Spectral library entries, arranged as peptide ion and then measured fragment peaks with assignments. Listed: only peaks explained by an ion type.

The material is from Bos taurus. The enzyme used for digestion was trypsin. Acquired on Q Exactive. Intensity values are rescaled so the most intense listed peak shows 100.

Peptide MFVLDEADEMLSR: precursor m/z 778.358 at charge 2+
120.080 16 imm. F
175.118 14 y1
251.120 100 a2
279.115 86 b2
378.183 27 b3
506.275 12 y4
635.316 36 y5
750.343 12 y6
821.379 31 y7
950.418 39 y8
1065.451 59 y9
1178.532 57 y10
1277.600 26 y11
Match confidence: secure, 99%